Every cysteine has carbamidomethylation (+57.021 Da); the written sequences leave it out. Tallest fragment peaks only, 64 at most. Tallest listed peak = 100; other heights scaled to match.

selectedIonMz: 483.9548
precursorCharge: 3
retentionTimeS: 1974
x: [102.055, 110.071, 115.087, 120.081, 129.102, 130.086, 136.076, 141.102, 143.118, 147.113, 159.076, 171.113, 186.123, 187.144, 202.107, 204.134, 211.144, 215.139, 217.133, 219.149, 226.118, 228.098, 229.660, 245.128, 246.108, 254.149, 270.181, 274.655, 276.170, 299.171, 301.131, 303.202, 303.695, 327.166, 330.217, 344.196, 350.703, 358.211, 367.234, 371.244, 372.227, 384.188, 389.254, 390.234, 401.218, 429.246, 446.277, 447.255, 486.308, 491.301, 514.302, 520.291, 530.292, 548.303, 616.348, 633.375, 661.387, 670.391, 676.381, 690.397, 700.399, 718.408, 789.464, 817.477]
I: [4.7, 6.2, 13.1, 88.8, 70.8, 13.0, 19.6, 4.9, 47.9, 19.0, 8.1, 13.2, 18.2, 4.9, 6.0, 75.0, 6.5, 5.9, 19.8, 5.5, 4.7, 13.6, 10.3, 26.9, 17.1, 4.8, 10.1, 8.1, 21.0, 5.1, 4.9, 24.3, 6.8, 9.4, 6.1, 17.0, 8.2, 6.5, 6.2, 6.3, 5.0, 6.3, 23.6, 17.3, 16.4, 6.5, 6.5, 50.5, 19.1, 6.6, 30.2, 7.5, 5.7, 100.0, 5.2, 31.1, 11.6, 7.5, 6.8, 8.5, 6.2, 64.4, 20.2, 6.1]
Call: FKIPFVGITGSVGK
Estimated probability: 99%
Mods: none | Chemical formula: C70H112N16O17 | Theoretical neutral mass: 1448.8391 Da | Mass error: +2.4 ppm | Share of listed intensity explained: 85% | From protein: UDP-N-acetylmuramoyl-tripeptide--D-alanyl-D-alanine ligase (murF, A3DE30) | Protein's organism: Acetivibrio thermocellus
Fragment matches: 548.30 -> y6, 120.08 -> imm(F), 204.13 -> y2, 129.10 -> y1-H2O, 718.41 -> y8, 447.26 -> y5, 143.12 -> GI-CO internal, 633.38 -> b5, 514.30 -> PFVGI internal, 245.13 -> PF internal, 303.20 -> y3, 389.25 -> b3, 276.17 -> b2, 789.46 -> b7, 217.13 -> PF-CO internal, 486.31 -> b4, 147.11 -> y1, 186.12 -> b3-H2O^2+, 390.23 -> y4, 246.11 -> TGS internal, 344.20 -> PFV internal, 401.22 -> PFVG internal, 228.10 -> TGS-H2O internal, 171.11 -> GI internal, 130.09 -> y1-NH3, 661.39 -> y7, 270.18 -> VGI internal, 350.70 -> y8-H2O^2+, 159.08 -> TG internal, 274.66 -> y6^2+, 358.21 -> b6-NH3^2+, 429.25 -> y5-H2O, 211.14 -> IP internal, 371.24 -> b3-H2O, 700.40 -> y8-H2O, 817.48 -> y9, 215.14 -> IT internal, 530.29 -> y6-H2O, 616.35 -> b5-NH3, 372.23 -> b3-NH3, 187.14 -> IT-CO internal

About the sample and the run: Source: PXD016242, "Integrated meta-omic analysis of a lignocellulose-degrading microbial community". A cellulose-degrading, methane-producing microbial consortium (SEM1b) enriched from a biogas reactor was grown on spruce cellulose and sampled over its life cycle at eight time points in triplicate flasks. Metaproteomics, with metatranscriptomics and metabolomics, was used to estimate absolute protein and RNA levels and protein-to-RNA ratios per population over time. Sample conditions: organism: SEM1b microbial consortium (Ruminiclostridium thermocellum, Coprothermobacter proteolyticus, Methanothermobacter thermautotrophicus and others); material: cells from culture; medium: spruce cellulose medium; time: 13 h. The proteins had been digested by trypsin. Recorded with HCD fragmentation (instrument: Q Exactive).